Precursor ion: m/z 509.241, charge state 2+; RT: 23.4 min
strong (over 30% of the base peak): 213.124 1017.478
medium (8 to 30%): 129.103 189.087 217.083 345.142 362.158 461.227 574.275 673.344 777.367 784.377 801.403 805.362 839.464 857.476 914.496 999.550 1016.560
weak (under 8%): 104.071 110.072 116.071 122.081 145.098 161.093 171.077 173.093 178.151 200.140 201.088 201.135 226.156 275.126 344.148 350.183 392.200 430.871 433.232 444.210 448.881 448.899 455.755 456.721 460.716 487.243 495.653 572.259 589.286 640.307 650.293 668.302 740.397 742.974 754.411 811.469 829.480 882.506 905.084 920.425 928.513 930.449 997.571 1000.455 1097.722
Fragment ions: 116.071 -> y1 | 213.124 -> y2 | 350.183 -> y3 | 487.243 -> y4 | 574.275 -> y5 | 673.344 -> y6 | 801.403 -> y7 | 930.449 -> y8 | 217.083 -> b2 | 345.142 -> b3 | 444.210 -> b4 | 668.302 -> b6 | 805.362 -> b7 | 784.377 -> y7-NH3 | 392.200 -> y7-H2O²⁺ | 456.721 -> y8-H2O²⁺ | 650.293 -> b6-H2O | 189.087 -> a2 | 640.307 -> a6 | 777.367 -> a7 | 1017.478 -> parent | 344.148 -> int. SHH-H2O | 362.158 -> int. SHH | 461.227 -> int. VSHH | 110.072 -> immonium H
First choice: SEQVSHHPP (99%)
Calculated mass: 1016.4676 Da; Share of listed intensity explained: 63%; Cleavages seen: 8 of 8

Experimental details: Material from Homo sapiens was analysed. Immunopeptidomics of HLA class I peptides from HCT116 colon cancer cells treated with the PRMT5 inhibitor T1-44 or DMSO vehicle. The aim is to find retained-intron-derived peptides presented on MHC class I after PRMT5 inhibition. Enzyme field: none; sample not digested. Analysis was carried out on Orbitrap Fusion Lumos.